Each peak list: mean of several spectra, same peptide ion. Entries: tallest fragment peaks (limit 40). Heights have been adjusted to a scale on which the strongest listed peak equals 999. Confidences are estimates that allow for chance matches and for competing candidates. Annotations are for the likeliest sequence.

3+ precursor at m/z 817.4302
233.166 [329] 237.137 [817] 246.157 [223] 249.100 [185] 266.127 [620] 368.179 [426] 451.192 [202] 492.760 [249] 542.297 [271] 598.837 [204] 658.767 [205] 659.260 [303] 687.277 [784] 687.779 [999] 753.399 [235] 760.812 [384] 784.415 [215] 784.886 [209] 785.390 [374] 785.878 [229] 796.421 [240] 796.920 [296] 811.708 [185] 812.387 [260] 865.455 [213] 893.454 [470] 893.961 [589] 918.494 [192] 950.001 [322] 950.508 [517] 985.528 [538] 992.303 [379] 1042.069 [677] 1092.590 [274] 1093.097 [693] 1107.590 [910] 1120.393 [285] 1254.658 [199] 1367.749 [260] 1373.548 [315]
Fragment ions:
- y2 +AR, 246.16
- y14++, 796.42
- y16++ +GH, 893.45
- y17++ +L, 950.00
- y18++ +A, 985.53
- y19++ +L, 1042.07
- y20++ +M, 1107.59
- y21+++ +H, 784.42
- b2 +VH, 237.14
- b3 +M, 368.18
- y14++ 13C, 796.92
- y16++ 13C, 893.96
- y17++ 13C, 950.51
Shortlist:
* VHMLALGHPILGDRFYASPEAR (highly likely)
Mods: none; Calculated mass: 2449.2689 Da; Matched intensity: 41%; From protein: Dual-specificity RNA pseudouridine synthase RluA (rluA, P0AA37); Residues the ladder does not order: G7-H8, P9-E20, A21-R22

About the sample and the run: Species: Escherichia coli. Precursors were fragmented using HCD.